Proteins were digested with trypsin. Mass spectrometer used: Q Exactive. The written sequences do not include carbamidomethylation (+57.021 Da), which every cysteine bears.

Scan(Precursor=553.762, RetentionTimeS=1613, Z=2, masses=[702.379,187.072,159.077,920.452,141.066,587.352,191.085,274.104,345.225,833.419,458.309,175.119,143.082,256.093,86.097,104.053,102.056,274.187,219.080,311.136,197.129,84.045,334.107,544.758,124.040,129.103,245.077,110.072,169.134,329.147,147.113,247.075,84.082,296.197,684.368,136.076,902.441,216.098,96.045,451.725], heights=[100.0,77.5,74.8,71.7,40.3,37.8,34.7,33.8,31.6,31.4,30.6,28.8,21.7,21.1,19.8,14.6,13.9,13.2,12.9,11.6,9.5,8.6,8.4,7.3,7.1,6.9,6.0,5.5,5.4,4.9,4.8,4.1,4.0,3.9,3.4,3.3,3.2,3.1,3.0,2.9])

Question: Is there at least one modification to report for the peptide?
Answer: No.

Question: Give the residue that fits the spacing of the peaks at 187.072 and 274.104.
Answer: The residue matching the gap of 87.032 is serine (S), residue mass 87.032.

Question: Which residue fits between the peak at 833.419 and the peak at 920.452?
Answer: Observed difference: 87.033. Matching residue: serine (S). Residue mass: 87.032.

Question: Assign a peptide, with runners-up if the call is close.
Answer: GESMDELAVR
How sure: 0.99

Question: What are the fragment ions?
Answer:
175.12,y1
274.19,y2
345.23,y3
458.31,y4
587.35,y5
702.38,y6
833.42,y7
920.45,y8
187.07,b2
274.10,b3
684.37,y6-H2O
902.44,y8-H2O
451.73,y8-H2O²⁺
256.09,b3-H2O
159.08,a2
544.76,precursor-H2O²⁺
191.09,int SM-CO
219.08,int SM
245.08,int DE
247.08,int MD
334.11,int SMD
84.05,Imm-E-H2O
86.10,Imm-L/I
102.06,Imm-E
104.05,Imm-M

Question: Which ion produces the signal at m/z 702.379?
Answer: Ion: y6. m/z: 702.379. Corresponds to the last 6 residues (DELAVR), charge 1+.